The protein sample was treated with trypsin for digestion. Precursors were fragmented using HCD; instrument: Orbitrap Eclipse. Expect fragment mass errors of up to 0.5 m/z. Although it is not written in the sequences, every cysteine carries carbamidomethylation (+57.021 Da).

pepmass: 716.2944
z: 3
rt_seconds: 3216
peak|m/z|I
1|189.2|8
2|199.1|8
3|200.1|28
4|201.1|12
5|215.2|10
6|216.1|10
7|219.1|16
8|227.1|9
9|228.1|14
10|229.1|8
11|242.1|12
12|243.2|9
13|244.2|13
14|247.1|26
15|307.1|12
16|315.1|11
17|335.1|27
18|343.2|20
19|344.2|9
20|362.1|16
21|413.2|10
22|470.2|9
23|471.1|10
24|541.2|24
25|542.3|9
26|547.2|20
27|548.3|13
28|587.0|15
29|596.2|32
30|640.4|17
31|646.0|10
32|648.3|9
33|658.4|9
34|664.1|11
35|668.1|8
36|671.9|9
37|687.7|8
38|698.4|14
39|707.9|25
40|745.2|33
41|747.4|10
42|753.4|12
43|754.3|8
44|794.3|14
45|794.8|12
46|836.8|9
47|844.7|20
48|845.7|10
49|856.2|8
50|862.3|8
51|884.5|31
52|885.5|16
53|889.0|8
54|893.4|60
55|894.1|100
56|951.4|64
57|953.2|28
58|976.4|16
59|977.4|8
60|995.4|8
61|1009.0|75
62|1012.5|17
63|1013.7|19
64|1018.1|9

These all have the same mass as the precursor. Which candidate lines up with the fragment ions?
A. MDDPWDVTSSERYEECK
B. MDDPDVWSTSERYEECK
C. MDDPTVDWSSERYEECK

Choice C (MDDPTVDWSSERYEECK). Totals of matched b and y ions: 9 for A, 9 for B and 12 for C.

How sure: near certain
Assigned peaks: a2 or y3++ 219.1; b2 247.1; y2 307.1; b3 362.1; y14+++ 596.2; y10++ 687.7; y11++ 745.2; y12++ 794.8; b14++ 856.2; y6 884.5; y6 isotope 885.5; y14++ 893.4; y7-H2O 995.4; y7 1013.7